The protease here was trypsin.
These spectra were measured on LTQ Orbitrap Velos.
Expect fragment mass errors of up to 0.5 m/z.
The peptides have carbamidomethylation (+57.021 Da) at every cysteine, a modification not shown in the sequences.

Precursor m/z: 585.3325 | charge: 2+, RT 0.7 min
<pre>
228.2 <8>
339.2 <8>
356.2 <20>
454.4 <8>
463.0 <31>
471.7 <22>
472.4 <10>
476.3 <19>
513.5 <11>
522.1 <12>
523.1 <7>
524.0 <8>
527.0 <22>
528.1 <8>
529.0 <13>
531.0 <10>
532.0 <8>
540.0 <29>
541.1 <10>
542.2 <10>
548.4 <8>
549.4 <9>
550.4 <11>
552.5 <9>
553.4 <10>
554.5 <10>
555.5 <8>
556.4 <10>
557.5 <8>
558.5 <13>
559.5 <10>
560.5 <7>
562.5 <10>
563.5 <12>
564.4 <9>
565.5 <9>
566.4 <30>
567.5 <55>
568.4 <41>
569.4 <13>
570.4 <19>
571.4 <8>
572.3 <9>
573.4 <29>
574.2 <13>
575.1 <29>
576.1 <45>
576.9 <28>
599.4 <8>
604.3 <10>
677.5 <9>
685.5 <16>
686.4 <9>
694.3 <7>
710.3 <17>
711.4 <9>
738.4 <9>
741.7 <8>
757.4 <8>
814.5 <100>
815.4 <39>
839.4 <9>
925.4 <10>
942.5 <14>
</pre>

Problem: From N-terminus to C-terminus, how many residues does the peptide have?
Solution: Its length is 10 residues.

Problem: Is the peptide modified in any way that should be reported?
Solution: No reportable modification.

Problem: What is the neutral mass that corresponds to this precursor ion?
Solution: Computed: 1168.650 Da. Method: (m/z − 1.00728) × 2.

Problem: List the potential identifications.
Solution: LNQPLQSTLR
Estimated confidence: 99%

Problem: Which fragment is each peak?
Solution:
- 228.2: b2
- 339.2: b3-NH3
- 356.2: b3
- 463.0: y8-H2O²⁺
- 476.3: y4
- 529.0: y9²⁺
- 548.4: b5-H2O
- 549.4: b5-NH3
- 566.4: b5
- 576.1: precursor-H2O²⁺
- 604.3: y5
- 694.3: b6
- 814.5: y7
- 815.4: y7 13C
- 942.5: y8